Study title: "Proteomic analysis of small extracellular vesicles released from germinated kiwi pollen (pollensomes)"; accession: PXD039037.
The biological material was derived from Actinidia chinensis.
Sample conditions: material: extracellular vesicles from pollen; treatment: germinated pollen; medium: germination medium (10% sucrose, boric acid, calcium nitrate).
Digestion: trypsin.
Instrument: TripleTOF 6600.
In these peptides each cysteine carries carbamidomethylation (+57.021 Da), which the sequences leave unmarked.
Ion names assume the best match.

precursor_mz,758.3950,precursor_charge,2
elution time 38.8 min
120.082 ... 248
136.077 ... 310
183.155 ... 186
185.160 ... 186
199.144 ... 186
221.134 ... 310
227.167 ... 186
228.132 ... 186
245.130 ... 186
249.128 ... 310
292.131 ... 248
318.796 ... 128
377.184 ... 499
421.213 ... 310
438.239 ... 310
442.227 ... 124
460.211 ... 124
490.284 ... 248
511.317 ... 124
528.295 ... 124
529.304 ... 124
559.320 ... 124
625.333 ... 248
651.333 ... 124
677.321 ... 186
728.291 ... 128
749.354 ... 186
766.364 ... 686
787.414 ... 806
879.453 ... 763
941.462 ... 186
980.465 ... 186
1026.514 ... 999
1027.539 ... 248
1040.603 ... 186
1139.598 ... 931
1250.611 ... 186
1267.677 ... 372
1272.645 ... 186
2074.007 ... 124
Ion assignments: 438.239 [y3], 766.364 [y6], 879.453 [y7], 1026.514 [y8], 1139.598 [y9], 1267.677 [y10], 377.184 [b3], 421.213 [y3-NH3], 749.354 [y6-NH3], 625.333 [y10-H2O^2], 228.132 [int(VQ)], 442.227 [int(LDNV)], 120.082 [imm F], 136.077 [imm Y]
Matches: {"TFQLFLDNVQYK": "99%"}
Modified residues: none
Calculated mass: 1514.7769 Da
Share of listed intensity explained: 54%
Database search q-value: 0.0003
Protein: phosphoethanolamine N-methyltransferase (CEY00_Acc26577, A0A2R6PTX4)